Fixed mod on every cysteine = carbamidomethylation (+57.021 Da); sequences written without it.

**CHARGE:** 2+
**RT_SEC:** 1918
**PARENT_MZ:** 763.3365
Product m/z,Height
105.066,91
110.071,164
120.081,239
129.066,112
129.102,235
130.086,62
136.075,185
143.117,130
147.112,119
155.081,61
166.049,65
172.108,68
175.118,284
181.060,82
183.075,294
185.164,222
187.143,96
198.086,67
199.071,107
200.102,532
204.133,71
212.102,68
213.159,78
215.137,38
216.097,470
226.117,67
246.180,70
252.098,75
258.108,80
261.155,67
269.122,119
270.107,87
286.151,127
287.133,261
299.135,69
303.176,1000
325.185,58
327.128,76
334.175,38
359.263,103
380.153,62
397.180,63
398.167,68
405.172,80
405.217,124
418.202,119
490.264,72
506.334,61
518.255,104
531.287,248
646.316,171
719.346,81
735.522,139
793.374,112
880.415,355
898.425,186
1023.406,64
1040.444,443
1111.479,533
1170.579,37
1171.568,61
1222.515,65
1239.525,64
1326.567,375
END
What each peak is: y1 (175.118); y2 (303.176); y3 (418.202); y4 (531.287); y5 (646.316); y6 (793.374); y7 (880.415); y8 (1040.444); y9 (1111.479); y10 (1239.525); y11 (1326.567); b2 (200.102); b3 (287.133); y2-NH3 (286.151); y8-NH3 (1023.406); y10-NH3 (1222.515); b2-NH3 (183.075); b3-H2O (269.122); b3-NH3 (270.107); b4-H2O (397.180); b4-NH3 (398.167); a2 (172.108); internal QS-H2O (198.086); internal QS (216.097); immonium F (120.081)
Call: AQSQACSFDLDQR 99%
Mods: only the fixed ones; Bond coverage: 11 of 12; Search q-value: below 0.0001; Protein: Regulatory proteasome non-atpase subunit 2 (RPN2, B7FVL7); Organism: Phaeodactylum tricornutum; Order not shown by the fragments: A1-Q2

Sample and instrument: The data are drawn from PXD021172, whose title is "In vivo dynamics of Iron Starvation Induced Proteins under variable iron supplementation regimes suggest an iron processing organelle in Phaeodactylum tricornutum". Organism of origin: Phaeodactylum tricornutum. Conditions of this sample: material: cells. Proteolysis: trypsin. Instrument of acquisition: Q Exactive Plus.